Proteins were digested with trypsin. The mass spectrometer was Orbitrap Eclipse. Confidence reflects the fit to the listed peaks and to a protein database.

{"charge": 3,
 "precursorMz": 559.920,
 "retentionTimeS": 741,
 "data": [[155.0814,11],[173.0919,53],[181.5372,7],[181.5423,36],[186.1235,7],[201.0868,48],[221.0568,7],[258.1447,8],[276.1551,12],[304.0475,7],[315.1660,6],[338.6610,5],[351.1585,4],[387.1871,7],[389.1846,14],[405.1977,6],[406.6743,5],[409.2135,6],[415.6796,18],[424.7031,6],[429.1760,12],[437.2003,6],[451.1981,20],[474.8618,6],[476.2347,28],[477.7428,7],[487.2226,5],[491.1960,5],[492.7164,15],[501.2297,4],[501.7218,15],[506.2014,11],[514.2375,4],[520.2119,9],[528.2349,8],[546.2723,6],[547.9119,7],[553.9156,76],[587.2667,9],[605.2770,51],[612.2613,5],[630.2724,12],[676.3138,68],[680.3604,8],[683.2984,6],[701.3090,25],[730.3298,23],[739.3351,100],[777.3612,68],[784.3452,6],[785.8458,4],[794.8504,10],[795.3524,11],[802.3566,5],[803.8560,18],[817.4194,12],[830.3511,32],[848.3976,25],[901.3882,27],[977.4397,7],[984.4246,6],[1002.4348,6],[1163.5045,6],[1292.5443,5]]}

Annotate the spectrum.
  276.16 y2
  405.20 y3
  476.23 y4
  605.28 y5
  676.31 y6
  338.66 y6^2+
  777.36 y7
  389.18 y7^2+
  848.40 y8
  424.70 y8^2+
  977.44 y9
  1163.50 y11
  1292.54 y12
  739.34 y14^2+
  803.86 y15^2+
  201.09 b2
  701.31 b7
  351.16 b7^2+
  830.35 b8
  415.68 b8^2+
  901.39 b9
  451.20 b9^2+
  1002.43 b10
  501.72 b10^2+
  258.14 y2-18
  387.19 y3-18
  587.27 y5-18
  730.33 y14-18^2+
  794.85 y15-18^2+
  683.30 b7-18
  406.67 b8-18^2+
  984.42 b10-18
  492.72 b10-18^2+
  528.23 b11-18^2+
  173.09 a2
  802.36 a8
  553.92 prec-18^3+
  186.12 internal-GK
  315.17 internal-EGK
  795.35 y15-18^2+ iso1

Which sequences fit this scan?
AEGKEGEEATAEAEEK (0.99)